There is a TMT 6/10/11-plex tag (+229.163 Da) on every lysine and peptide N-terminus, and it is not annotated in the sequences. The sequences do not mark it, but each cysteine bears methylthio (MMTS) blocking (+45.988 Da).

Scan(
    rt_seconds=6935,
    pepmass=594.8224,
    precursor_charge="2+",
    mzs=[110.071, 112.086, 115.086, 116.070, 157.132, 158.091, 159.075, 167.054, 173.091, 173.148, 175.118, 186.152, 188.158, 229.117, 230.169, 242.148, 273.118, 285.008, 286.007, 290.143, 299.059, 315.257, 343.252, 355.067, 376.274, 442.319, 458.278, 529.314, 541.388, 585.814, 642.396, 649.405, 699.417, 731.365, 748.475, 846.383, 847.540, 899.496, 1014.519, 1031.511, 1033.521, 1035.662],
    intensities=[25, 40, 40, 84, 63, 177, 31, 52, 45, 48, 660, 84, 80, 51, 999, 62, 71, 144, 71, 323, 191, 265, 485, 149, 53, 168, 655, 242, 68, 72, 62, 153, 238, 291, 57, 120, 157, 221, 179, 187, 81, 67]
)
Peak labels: {"112.086": "imm. R-NH3", "158.091": "y(1)-NH3", "175.118": "y(1)", "230.169": "cleaved tag", "242.148": "internal ALG", "273.118": "y(2)-NH3", "290.143": "y(2)", "315.257": "a(1)", "343.252": "b(1)", "458.278": "b(2)", "529.314": "b(3)", "585.814": "prec-H2O^2", "642.396": "b(4)", "699.417": "b(5)", "731.365": "y(7)", "846.383": "y(8)", "899.496": "b(7)", "1014.519": "b(8)"}
Assignment: LDALGAEDR
Confidence: 99%
Mods: only the fixed ones; Formula: C47[13C]4H86N13[15N]O18; Monoisotopic mass: 1187.6349 Da; Precursor mass error: -3.9 ppm; Matched intensity: 71%; Bonds covered: 7 of 8; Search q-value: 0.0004; Organism: Rattus norvegicus; Observed mass: 1187.630 Da

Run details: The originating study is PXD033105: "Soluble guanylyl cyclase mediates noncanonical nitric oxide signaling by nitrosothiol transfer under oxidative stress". Species listed for the study: Mus musculus and Rattus norvegicus. Proteins were digested with trypsin. These spectra were measured on Q Exactive HF.